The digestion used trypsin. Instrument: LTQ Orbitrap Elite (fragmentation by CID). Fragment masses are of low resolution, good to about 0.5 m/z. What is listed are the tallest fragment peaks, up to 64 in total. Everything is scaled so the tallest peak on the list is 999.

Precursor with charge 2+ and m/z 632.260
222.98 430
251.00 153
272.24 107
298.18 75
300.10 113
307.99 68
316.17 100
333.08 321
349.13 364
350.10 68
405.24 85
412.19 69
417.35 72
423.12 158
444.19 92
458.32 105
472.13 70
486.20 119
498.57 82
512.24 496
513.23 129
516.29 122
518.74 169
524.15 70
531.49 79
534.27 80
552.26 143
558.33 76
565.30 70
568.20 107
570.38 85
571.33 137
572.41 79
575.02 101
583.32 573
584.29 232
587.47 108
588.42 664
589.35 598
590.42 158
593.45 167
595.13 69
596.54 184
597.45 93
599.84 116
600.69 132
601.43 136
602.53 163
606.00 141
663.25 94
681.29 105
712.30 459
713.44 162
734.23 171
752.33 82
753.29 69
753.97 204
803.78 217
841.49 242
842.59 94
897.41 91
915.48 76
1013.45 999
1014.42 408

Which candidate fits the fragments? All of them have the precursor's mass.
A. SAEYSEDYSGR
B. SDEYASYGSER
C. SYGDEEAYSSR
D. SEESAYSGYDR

Candidate C. Matches (b and y ions) = 2 for A, 3 for B, 14 for C and 4 for D.

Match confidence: 99%
Peaks accounted for:
* 349.13 = y3
* 512.24 = y4
* 583.32 = y5
* 712.30 = y6
* 841.49 = y7
* 1013.45 = y9
* 251.00 = b2
* 307.99 = b3
* 423.12 = b4
* 552.26 = b5
* 681.29 = b6
* 752.33 = b7
* 915.48 = b8
* 565.30 = y5-H2O
* 412.19 = y7-H2O++
* 534.27 = b5-H2O
* 663.25 = b6-H2O
* 734.23 = b7-H2O
* 897.41 = b8-H2O
* 222.98 = a2
* 524.15 = a5
* 350.10 = y3 M+1
* 513.23 = y4 M+1
* 584.29 = y5 M+1
* 713.44 = y6 M+1
* 842.59 = y7 M+1
* 1014.42 = y9 M+1